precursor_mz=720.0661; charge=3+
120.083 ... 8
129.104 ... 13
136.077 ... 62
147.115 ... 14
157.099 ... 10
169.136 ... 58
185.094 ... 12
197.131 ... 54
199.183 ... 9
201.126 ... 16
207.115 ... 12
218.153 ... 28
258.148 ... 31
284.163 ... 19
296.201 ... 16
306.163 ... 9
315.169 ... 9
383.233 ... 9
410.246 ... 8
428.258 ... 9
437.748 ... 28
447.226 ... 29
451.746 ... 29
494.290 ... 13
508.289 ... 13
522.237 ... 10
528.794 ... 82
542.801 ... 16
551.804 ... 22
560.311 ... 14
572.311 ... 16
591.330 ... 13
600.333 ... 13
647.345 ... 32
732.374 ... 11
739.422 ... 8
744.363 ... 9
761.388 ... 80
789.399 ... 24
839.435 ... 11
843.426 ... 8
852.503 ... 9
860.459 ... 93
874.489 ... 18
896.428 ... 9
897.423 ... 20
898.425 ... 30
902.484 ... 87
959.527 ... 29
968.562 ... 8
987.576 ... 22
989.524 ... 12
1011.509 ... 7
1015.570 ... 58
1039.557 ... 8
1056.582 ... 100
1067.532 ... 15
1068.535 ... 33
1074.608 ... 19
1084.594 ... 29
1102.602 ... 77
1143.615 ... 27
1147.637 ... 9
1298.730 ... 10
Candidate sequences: {"YSDRPIGLLSPVVNSINDAK": 0.99}
Mods: none
Mass error: +15.5 ppm
Intensity explained: 82%
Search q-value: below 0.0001
Explained peaks:
mz,ion
129.104,y(1)-H2O
136.077,immonium Y
147.115,y(1)
157.099,int SP-CO
169.136,int PV-CO
185.094,int SP
197.131,int PV
201.126,y(2)-NH3
218.153,y(2)
284.163,int SPV
296.201,int PVV
315.169,y(3)-H2O
383.233,int SPVV
410.246,int PVVN
447.226,y(4)
451.746,b(8)^2+
508.289,b(9)^2+
522.237,b(4)
528.794,y(10)^2+
542.801,b(10)-H2O^2+
551.804,b(10)^2+
560.311,y(5)
572.311,y(11)^2+
591.330,b(11)-H2O^2+
600.333,b(11)^2+
647.345,y(6)
732.374,b(6)
744.363,y(7)-NH3
761.388,y(7)
789.399,b(7)
843.426,y(8)-NH3
860.459,y(8)
874.489,a(8)
902.484,b(8)
959.527,y(9)
987.576,a(9)
1015.570,b(9)
1039.557,y(10)-NH3
1056.582,y(10)
1074.608,a(10)
1084.594,b(10)-H2O
1102.602,b(10)
1143.615,y(11)
1298.730,b(12)

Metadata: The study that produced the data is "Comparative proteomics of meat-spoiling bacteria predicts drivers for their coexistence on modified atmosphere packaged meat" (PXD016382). Recorded for this sample: material: bacterial cells; medium: meat simulation medium; time: exponential growth phase. The proteins were cleaved with trypsin. Spectra were acquired by HCD fragmentation; the instrument was Q Exactive HF-X.